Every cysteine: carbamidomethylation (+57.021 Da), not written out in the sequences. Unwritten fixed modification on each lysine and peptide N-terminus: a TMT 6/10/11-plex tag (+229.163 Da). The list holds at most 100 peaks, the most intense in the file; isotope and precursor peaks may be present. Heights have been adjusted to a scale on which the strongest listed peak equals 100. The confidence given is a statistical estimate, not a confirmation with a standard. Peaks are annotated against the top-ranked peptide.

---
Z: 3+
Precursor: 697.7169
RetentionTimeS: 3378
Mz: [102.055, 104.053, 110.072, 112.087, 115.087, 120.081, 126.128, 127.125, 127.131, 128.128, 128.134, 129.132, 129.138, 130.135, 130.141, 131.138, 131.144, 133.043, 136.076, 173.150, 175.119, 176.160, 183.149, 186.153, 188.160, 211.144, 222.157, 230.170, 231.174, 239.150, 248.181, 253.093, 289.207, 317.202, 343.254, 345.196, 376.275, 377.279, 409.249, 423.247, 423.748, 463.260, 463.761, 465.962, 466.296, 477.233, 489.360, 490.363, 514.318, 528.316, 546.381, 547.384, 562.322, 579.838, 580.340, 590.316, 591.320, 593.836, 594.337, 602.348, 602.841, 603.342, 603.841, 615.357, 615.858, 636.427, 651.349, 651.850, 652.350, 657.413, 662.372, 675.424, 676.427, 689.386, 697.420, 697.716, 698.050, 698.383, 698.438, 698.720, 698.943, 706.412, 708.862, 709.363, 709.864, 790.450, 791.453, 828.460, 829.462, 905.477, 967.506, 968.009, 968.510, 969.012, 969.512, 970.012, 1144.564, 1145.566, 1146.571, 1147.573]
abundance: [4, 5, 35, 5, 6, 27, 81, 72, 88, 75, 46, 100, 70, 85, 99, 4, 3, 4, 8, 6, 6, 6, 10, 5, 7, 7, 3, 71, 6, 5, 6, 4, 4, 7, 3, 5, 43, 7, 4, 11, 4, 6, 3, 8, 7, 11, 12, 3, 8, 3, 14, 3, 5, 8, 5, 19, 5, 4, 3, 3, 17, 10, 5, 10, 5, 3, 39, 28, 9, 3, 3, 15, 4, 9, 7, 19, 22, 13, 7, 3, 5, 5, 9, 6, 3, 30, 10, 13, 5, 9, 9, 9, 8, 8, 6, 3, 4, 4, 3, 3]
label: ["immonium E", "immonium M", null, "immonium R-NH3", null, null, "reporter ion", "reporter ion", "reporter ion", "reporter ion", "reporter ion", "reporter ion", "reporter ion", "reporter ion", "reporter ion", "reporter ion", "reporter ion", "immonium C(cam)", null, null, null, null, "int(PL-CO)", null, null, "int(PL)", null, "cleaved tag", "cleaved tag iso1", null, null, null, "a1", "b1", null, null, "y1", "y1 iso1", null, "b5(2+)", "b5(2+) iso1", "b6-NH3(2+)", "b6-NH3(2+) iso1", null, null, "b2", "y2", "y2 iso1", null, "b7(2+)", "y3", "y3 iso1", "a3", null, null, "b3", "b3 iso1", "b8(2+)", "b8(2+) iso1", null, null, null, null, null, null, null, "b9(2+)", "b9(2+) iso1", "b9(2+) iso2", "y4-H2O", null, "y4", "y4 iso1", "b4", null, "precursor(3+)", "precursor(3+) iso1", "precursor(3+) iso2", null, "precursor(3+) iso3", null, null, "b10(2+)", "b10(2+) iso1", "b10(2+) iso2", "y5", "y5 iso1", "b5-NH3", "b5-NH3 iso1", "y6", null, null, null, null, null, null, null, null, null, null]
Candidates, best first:
* SCLVRPLMN[Deamidated]DEGLK: 99%
Calculated mass: 2090.1270 Da
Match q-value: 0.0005
Precursor neutral mass: 2090.129 Da
Order not shown by the fragments: P6-L7

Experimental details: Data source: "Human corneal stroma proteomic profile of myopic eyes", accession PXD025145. The sample comes from Homo sapiens. Proteolysis was carried out with trypsin. Acquired on Q Exactive with HCD.